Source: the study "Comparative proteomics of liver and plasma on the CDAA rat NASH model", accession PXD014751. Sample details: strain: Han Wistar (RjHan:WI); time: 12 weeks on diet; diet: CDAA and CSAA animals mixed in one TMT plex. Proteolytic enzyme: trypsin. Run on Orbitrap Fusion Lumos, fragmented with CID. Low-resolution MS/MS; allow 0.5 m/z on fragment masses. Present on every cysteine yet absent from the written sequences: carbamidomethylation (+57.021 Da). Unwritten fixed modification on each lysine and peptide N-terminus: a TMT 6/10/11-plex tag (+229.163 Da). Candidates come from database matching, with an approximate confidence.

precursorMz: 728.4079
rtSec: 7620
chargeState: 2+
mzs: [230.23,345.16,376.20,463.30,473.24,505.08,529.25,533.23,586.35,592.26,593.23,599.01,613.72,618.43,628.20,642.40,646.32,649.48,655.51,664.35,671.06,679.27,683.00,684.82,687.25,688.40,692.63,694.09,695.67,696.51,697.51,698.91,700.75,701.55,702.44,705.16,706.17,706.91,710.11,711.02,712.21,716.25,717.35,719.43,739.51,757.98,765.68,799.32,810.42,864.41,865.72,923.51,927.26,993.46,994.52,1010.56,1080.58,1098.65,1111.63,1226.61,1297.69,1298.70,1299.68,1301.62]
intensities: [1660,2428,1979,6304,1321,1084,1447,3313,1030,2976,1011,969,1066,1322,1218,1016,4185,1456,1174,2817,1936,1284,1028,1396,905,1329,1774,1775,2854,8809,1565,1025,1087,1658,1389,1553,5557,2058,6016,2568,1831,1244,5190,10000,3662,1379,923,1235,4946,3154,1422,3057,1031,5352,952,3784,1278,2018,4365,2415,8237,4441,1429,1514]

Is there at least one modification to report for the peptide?
No modifications to list.

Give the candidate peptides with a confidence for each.
DTSLAFESK, probability 99%

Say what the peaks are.
m/z 376.20: y(1)
m/z 463.30: y(2)
m/z 592.26: y(3)
m/z 739.51: y(4)
m/z 810.42: y(5)
m/z 923.51: y(6)
m/z 1010.56: y(7)
m/z 1111.63: y(8)
m/z 345.16: b(1)
m/z 533.23: b(3)
m/z 646.32: b(4)
m/z 717.35: b(5)
m/z 864.41: b(6)
m/z 993.46: b(7)
m/z 1080.58: b(8)
m/z 719.43: precursor-H2O^2+
m/z 593.23: y(3) 13C
m/z 994.52: b(7) 13C

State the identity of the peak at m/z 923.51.
The annotation at m/z 923.51 is y(6), which stands for the last 6 residues (LAFESK), charge 1+.

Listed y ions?
y1, y2, y3, y4, y5, y6, y7 and y8.

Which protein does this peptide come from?
Serine/threonine-protein kinase MRCK beta (Cdc42bpb, Q7TT49), residues 902 to 910.